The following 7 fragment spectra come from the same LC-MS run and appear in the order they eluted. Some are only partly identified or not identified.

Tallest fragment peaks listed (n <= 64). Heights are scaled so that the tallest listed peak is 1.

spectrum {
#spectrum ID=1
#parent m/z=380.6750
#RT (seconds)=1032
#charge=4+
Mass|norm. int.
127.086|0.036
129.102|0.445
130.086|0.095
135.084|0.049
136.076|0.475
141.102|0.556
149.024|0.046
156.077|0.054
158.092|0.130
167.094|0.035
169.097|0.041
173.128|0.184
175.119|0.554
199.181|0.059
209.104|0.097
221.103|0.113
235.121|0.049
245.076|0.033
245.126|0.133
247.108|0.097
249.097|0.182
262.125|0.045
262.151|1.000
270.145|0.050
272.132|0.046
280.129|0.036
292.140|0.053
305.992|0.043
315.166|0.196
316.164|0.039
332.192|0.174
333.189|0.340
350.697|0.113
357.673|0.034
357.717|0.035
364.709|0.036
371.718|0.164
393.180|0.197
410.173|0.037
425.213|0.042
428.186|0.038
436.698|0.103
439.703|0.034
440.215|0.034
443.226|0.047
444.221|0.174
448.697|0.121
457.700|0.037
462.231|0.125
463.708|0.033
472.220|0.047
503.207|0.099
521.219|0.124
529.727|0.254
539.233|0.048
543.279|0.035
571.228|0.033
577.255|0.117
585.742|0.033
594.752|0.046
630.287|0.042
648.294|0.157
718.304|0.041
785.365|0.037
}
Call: (+57.02)-KEQYEHADEASR (40%); KE(+57.02)QYEHADEASR (30%); K(+57.02)EQYEHADEASR (5%); something unlisted (25%)
Too few site-determining ions to place the modification firmly.
Fragment assignments under the best match:
136.076	imm(Y)
158.092	y1-NH3
175.119	y1
209.104	internal HA
245.076	internal DE
245.126	y2-NH3
262.151	y2
280.129	y5-H2O^2+
315.166	b2
316.164	y3-NH3
333.189	y3
393.180	y7^2+
425.213	b3-H2O
428.186	b6-NH3^2+
436.698	b6^2+
443.226	b3
444.221	y4-H2O
448.697	y8-H2O^2+
457.700	y8^2+
462.231	y4
463.708	b7-NH3^2+
472.220	b7^2+
521.219	b8-NH3^2+
529.727	b8^2+
539.233	y9^2+
577.255	y5
585.742	b9-NH3^2+
594.752	y10-NH3^2+
630.287	y6-H2O
648.294	y6
718.304	b5-NH3

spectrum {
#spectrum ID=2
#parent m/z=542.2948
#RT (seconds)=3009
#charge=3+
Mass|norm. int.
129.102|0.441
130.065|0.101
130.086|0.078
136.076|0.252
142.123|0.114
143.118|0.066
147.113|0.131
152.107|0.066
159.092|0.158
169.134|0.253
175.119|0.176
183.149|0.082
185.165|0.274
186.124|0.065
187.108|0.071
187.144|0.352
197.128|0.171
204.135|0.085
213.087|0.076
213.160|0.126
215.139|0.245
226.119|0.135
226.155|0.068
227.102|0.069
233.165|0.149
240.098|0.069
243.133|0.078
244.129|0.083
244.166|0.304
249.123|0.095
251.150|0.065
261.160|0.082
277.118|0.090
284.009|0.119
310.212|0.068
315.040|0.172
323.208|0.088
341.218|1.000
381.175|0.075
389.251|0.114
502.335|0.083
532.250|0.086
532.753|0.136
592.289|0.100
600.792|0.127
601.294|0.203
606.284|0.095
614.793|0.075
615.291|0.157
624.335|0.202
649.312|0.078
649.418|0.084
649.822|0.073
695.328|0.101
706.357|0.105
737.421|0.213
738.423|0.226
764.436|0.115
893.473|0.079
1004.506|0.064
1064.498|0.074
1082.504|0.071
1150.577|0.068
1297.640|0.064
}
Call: LTIFEQENFLGK(+58.01)K (65%); something unlisted (35%)
Fragment assignments:
129.102	y1-H2O
130.086	y1-NH3
147.113	y1
187.108	y3-NH3^2+
187.144	a2
197.128	b2-H2O
215.139	b2
310.212	b3-H2O
764.436	y6
893.473	y7
1004.506	y8-NH3
1150.577	y9
1297.640	y10

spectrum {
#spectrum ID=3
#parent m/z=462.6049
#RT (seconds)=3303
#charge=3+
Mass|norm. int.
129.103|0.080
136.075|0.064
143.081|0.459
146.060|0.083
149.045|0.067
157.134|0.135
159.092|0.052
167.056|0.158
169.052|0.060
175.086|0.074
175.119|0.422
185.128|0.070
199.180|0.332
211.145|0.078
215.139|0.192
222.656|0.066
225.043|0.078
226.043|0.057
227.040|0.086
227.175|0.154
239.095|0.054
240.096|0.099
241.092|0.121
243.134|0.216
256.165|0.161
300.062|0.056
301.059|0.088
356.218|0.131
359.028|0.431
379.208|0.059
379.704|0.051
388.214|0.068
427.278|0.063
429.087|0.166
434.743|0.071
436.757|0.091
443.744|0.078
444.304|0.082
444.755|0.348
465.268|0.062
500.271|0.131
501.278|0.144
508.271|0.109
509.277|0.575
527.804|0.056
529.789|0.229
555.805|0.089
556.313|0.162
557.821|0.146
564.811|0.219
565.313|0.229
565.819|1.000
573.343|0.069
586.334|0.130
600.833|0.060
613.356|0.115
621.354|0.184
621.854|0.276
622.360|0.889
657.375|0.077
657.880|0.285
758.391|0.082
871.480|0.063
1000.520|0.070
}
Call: AALLELW(+15.99)ELRR (90%)
Fragment assignments:
143.081	b2
157.134	internal AL-CO
159.092	imm(W)
175.119	y1
185.128	internal AL
199.180	internal LL-CO
215.139	internal LE-CO
222.656	y3^2+
227.175	internal LL
243.134	internal LE
256.165	b3
356.218	internal LLE
379.208	y5-H2O^2+
379.704	y5-NH3^2+
388.214	y5^2+
427.278	y3-NH3
444.304	y3
444.755	y6^2+
500.271	y7-H2O^2+
509.277	y7^2+
565.819	y8^2+
573.343	y4
613.356	y9-H2O^2+
622.360	y9^2+
657.880	y10^2+
758.391	y5-NH3
871.480	y6-NH3
1000.520	y7-NH3

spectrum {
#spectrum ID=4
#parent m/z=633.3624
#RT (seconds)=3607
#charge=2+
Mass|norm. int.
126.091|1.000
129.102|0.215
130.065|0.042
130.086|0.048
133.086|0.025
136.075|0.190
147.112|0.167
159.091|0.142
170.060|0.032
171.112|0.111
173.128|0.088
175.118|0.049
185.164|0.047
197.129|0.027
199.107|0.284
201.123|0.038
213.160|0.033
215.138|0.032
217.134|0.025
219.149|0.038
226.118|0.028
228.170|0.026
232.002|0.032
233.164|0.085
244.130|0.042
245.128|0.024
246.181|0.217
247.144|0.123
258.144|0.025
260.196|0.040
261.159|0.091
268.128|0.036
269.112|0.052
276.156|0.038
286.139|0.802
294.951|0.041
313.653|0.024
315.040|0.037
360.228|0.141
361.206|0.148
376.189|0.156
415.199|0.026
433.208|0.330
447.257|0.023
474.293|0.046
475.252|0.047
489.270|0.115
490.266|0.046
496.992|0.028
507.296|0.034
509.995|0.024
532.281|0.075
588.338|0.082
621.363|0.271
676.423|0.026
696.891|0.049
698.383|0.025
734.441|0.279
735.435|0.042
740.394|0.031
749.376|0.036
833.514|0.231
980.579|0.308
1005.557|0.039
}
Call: DK(+42.01)FVIFLDVK (70%); (+42.01)-DKFVIFLDVK (20%)
Too few site-determining ions to place the modification firmly.
Fragment assignments under the best match:
126.091	imm(K(ac)-NH3)
129.102	y1-H2O
130.086	y1-NH3
147.112	y1
185.164	internal VI-CO
213.160	internal VI
219.149	internal FV-CO
228.170	y2-H2O
233.164	internal IF-CO
246.181	y2
247.144	internal FV
258.144	a2
261.159	internal IF
268.128	b2-H2O
269.112	b2-NH3
286.139	b2
360.228	internal FVI
361.206	y3
376.189	internal FLD
415.199	b3-H2O
433.208	b3
474.293	y4
475.252	internal FLDV
489.270	internal IFLD
507.296	internal FVIF
532.281	b4
621.363	y5
734.441	y6
833.514	y7
980.579	y8

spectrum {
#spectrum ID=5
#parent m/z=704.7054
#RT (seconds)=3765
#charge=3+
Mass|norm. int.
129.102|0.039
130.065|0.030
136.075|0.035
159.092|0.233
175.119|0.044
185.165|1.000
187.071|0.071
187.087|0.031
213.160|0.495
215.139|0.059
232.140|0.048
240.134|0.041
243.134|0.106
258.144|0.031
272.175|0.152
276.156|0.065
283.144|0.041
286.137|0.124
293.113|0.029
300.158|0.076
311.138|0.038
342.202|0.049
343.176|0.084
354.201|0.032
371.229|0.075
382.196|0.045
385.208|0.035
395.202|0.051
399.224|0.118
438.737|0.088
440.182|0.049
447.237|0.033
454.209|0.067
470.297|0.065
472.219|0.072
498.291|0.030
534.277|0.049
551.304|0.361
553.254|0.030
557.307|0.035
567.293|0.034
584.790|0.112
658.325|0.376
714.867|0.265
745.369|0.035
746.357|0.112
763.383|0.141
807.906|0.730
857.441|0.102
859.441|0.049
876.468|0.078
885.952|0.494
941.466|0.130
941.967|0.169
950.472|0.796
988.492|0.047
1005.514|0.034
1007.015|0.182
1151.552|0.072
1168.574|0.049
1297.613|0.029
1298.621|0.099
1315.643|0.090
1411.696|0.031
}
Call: VLEGVWIFYELPN(+0.98)YRGR (99%)
Fragment assignments:
136.075	imm(Y)
159.092	imm(W)
175.119	y1
185.165	a2
187.071	internal EG
213.160	b2
215.139	internal LE-CO
232.140	y2
243.134	internal LE
276.156	y4^2+
283.144	internal FY-CO
286.137	internal EGV
293.113	internal YE
300.158	internal LEG
311.138	internal FY
342.202	b3
343.176	internal GVW
371.229	a4
382.196	y6^2+
399.224	b4
438.737	y7^2+
440.182	internal FYE
447.237	internal WIF
470.297	a5
472.219	internal EGVW
498.291	b5
534.277	y4-NH3
551.304	y4
584.790	y9^2+
658.325	y10^2+
714.867	y11^2+
746.357	y6-NH3
763.383	y6
807.906	y12^2+
857.441	y13^2+
859.441	y7-NH3
876.468	y7
885.952	y14^2+
941.466	y15-H2O^2+
941.967	y15-NH3^2+
950.472	y15^2+
988.492	y8-NH3
1005.514	y8
1007.015	y16^2+
1151.552	y9-NH3
1168.574	y9
1298.621	y10-NH3
1315.643	y10
1411.696	y11-NH3

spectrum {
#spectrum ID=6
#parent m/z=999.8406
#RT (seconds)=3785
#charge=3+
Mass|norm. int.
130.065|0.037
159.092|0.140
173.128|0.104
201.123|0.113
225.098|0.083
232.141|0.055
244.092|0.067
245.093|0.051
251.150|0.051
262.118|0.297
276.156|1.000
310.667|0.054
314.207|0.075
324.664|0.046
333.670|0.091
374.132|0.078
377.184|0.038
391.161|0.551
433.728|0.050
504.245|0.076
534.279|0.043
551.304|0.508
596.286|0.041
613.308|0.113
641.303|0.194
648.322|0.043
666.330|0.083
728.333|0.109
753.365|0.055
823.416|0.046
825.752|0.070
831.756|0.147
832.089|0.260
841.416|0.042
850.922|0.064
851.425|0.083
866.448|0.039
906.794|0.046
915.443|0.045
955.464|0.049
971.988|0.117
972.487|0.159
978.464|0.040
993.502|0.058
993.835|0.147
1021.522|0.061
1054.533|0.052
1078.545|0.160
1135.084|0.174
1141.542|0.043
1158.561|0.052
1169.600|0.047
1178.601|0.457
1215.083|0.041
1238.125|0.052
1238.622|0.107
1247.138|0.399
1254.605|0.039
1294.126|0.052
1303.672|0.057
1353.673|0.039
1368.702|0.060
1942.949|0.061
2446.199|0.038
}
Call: FNEIHSLNVLEGSWVLYELSN(+0.98)YRGR as its M+1 isotope (90%)
Fragment assignments:
159.092	imm(W)
173.128	internal SL-CO
201.123	internal SL
225.098	internal HS
232.141	y2
244.092	internal NE
245.093	b2-NH3
251.150	internal IH
262.118	b2
276.156	y4^2+
333.670	y5^2+
374.132	b3-NH3
377.184	y6^2+
391.161	b3
433.728	y7^2+
504.245	b4
534.279	y4-NH3
551.304	y4
613.308	a5
641.303	b5
666.330	y5
728.333	b6
753.365	y6
823.416	b7-H2O
841.416	b7
850.922	y14^2+
851.425	y14^2+ isotope
866.448	y7
915.443	y15^2+
955.464	b8
971.988	y16^2+
972.487	y16^2+ isotope
978.464	y8-NH3
993.502	parent-H2O^3+
993.835	parent-NH3^3+
1021.522	y17^2+
1054.533	b9
1078.545	y18^2+
1135.084	y19^2+
1158.561	y9
1169.600	y20-H2O^2+
1178.601	y20^2+
1215.083	b21-NH3^2+
1238.125	y21-H2O^2+
1238.622	y21-NH3^2+
1247.138	y21^2+
1254.605	y10-NH3
1303.672	y22^2+
1353.673	b12
1942.949	y16
2446.199	b21

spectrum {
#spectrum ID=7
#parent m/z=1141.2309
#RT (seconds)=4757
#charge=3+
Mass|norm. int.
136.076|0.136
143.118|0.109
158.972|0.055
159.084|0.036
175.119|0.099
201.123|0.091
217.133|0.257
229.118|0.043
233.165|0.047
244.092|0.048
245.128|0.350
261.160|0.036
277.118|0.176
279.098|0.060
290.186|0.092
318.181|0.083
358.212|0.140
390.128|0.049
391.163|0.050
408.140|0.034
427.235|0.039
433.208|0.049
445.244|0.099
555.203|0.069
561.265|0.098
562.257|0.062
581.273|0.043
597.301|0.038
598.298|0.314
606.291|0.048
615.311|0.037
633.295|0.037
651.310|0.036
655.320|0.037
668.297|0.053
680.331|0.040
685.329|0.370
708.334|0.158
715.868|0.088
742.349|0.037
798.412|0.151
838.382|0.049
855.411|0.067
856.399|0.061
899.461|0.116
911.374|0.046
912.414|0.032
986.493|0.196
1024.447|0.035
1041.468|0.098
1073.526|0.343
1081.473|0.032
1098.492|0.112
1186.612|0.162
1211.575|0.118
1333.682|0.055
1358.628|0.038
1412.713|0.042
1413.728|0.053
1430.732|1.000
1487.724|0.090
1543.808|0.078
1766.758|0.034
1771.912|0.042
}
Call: (+57.02)-LFDQFFGEGLFEYDLLPFLSSTISPYYR (60%); LFD(+57.02)QFFGEGLFEYDLLPFLSSTISPYYR (5%); something unlisted (35%)
Too few site-determining ions to place the modification firmly.
Fragment assignments under the best match:
136.076	imm(Y)
143.118	a1
175.119	y1
201.123	internal LS
217.133	internal PF-CO
229.118	internal DL
233.165	internal LF-CO
244.092	internal DQ
245.128	internal PF
261.160	internal LF
277.118	internal FE
279.098	internal YD
290.186	a2
318.181	b2
358.212	internal LPF
390.128	internal EYD-H2O
391.163	internal FDQ
408.140	internal EYD
433.208	b3
445.244	internal PFLS
561.265	b4
581.273	y4-NH3
598.298	y4
668.297	y5-NH3
685.329	y5
708.334	b5
715.868	y12^2+
798.412	y6
838.382	b6-NH3
855.411	b6
899.461	y7
986.493	y8
1024.447	b8-NH3
1041.468	b8
1073.526	y9
1098.492	b9
1186.612	y10
1211.575	b10
1333.682	y11
1358.628	b11
1412.713	y12-H2O
1413.728	y12-H2O isotope
1430.732	y12
1543.808	y13
1771.912	y15

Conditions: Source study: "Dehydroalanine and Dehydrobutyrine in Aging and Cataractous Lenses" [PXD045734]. Taxonomy: Homo sapiens. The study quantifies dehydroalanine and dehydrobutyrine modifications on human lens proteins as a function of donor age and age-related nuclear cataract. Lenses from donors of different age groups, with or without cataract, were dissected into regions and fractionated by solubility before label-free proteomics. Sample details: material: lens fiber cells; extract: urea-insoluble fraction; lens region: outer nucleus. The sample was digested using trypsin. The instrument was Q Exactive, and the fragmentation method was HCD.